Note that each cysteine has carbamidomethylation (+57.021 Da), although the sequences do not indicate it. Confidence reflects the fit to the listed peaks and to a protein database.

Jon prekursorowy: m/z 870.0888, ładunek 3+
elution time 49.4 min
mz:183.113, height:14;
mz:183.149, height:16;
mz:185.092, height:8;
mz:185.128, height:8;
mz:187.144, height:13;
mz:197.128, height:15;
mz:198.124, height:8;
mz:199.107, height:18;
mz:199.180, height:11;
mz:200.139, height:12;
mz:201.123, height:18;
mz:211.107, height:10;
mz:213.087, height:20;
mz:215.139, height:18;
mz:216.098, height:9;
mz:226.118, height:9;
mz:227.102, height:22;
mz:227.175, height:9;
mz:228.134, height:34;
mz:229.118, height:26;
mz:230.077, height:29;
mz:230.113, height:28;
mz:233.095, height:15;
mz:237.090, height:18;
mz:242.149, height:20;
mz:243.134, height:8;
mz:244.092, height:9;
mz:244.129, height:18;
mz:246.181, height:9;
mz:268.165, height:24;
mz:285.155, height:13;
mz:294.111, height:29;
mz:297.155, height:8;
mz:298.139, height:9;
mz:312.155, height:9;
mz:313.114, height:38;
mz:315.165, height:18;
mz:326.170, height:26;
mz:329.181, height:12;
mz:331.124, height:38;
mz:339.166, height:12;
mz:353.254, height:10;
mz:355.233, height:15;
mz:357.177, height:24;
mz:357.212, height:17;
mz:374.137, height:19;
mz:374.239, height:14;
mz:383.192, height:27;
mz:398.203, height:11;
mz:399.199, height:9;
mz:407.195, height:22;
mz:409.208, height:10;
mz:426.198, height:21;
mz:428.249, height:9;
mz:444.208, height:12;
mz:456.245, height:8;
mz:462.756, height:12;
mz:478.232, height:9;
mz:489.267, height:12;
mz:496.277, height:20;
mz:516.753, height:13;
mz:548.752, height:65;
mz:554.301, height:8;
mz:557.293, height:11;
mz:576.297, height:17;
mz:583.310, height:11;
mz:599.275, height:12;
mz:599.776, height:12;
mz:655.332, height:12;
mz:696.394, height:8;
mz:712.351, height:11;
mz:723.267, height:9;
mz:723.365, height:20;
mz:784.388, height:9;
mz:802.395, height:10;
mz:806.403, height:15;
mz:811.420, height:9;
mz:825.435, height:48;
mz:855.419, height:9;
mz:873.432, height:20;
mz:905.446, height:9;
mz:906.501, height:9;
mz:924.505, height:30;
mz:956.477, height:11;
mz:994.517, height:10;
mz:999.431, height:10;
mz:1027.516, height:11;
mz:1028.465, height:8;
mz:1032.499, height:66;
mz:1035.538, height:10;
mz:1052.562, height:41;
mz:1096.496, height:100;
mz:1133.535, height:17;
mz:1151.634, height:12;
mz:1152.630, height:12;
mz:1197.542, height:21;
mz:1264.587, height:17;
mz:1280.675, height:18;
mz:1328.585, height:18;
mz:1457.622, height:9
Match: no reliable match
Neutral mass: 2607.245 Da

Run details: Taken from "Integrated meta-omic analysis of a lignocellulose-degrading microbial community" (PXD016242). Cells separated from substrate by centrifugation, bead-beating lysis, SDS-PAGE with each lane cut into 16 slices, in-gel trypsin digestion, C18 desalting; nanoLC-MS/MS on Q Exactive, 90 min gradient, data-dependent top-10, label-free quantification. The protease used was trypsin. Data were collected with HCD fragmentation on Q Exactive.